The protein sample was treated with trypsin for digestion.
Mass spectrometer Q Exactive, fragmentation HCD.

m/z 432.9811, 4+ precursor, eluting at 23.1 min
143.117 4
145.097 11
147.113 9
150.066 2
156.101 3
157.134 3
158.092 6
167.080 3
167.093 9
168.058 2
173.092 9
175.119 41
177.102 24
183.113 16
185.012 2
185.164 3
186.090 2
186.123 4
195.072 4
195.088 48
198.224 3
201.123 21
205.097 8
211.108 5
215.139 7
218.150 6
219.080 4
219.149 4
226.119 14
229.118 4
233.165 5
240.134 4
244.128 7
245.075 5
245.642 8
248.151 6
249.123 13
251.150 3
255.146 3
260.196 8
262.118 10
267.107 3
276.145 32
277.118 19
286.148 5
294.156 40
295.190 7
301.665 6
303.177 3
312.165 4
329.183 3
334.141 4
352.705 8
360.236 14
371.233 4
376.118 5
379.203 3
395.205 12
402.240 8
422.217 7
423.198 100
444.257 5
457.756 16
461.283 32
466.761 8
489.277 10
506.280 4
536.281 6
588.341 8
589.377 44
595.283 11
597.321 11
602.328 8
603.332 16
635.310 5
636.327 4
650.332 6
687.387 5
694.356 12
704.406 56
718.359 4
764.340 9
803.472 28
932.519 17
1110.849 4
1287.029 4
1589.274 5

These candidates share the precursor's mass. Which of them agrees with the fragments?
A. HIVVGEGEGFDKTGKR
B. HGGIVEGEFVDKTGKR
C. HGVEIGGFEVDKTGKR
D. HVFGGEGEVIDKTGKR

Result: C, HGVEIGGFEVDKTGKR. Per candidate, the matched b and y ions number 8 for A, 11 for B, 17 for C and 7 for D.

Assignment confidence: 99%
Peak identities: 158.09 y1-NH3; 167.09 a2; 175.12 y1; 177.10 GF-CO internal; 186.12 GK internal; 195.09 b2; 201.12 VE-CO internal; 205.10 GF internal; 211.11 VE-H2O internal; 229.12 VE internal; 244.13 DK internal; 249.12 FE-CO internal; 262.12 GGF internal; 276.15 b3-H2O; 277.12 FE internal; 294.16 b3; 295.19 y5^2; 334.14 GFE internal; 352.71 y6^2; 360.24 y3; 395.21 a4; 402.24 y7^2; 423.20 b4; 444.26 y4-NH3; 457.76 y8-H2O^2; 461.28 y4; 466.76 y8^2; 536.28 b5; 589.38 y5; 597.32 y11^2; 650.33 b7; 704.41 y6; 803.47 y7; 932.52 y8